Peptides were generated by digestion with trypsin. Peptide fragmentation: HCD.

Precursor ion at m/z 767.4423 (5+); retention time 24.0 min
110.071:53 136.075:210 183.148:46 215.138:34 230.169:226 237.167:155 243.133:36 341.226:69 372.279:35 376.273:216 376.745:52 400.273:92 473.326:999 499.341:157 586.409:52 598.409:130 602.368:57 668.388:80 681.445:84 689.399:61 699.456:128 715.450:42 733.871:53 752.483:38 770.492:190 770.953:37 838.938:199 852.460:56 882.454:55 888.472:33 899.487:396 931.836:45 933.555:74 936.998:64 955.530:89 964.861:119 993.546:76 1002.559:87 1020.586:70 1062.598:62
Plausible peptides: {"[TMT6plex]-GIVVTAYSPLGSPDRPSAK[TMT6plex]PEDPVLLEIPK[TMT6plex]": "very strong, 99%"}
PTMs: a TMT 6/10/11-plex tag on the N-terminus, a TMT 6/10/11-plex tag on K19 and a TMT 6/10/11-plex tag on K30; Theoretical neutral mass: 3832.1959 Da; Bonds covered: 15 of 29; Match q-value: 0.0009; Residues the ladder does not order: G1-I2, P9-D22
Marked peaks: 136.075: Y immonium, 215.138: internal LE-CO, 230.169: intact tag, 237.167: y2++, 243.133: internal LE, 372.279: a2, 376.273: y1, 400.273: b2, 473.326: y2, 499.341: b3, 586.409: y3, 598.409: b4, 681.445: b5-H2O, 699.456: b5, 715.450: y4, 752.483: b6-H2O, 770.492: b6, 899.487: b22+++, 931.836: b23+++, 933.555: b7, 964.861: b24+++, 1002.559: b25+++, 1020.586: b8